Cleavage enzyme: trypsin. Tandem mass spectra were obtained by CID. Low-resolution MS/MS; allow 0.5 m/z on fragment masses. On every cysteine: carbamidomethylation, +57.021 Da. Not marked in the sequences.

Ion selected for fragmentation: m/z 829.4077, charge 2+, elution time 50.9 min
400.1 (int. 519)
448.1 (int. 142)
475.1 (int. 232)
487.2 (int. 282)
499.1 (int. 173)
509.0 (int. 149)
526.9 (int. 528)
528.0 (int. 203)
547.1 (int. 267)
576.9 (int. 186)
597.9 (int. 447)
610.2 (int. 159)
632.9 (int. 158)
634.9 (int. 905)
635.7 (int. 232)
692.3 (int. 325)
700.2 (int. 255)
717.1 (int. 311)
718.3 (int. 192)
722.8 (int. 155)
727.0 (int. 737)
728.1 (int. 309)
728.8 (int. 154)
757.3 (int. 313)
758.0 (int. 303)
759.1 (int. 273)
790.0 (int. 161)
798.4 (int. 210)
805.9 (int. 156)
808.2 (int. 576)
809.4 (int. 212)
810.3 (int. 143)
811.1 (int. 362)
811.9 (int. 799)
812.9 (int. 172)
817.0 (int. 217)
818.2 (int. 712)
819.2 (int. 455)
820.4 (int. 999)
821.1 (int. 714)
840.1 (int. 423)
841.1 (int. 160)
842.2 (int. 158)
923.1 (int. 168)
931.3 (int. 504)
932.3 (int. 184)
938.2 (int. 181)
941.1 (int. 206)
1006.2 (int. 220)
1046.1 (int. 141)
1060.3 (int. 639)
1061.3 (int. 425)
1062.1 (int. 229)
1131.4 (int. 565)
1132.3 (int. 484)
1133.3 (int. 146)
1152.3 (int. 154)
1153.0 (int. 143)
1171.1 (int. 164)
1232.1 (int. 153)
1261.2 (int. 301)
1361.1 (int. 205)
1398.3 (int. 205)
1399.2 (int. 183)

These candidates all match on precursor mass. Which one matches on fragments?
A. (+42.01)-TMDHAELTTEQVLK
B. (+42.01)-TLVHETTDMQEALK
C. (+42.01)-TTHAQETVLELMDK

Best fit: A

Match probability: 0.99
Peak identities: 487.2: y4 | 509.0: b4-H2O | 526.9: b4 | 528.0: b4 isotope | 597.9: b5 | 634.9: y11++ | 692.3: y12++ | 700.2: y6-NH3 | 717.1: y6 | 727.0: b6 | 728.1: b6 isotope | 818.2: y7 | 819.2: y7 isotope | 820.4: p-H2O++ | 840.1: b7 | 841.1: b7 isotope | 923.1: b8-H2O | 931.3: y8 | 932.3: y8 isotope | 941.1: b8 | 1060.3: y9 | 1061.3: y9 isotope | 1131.4: y10 | 1132.3: y10 isotope | 1171.1: b10 | 1398.3: b12 | 1399.2: b12 isotope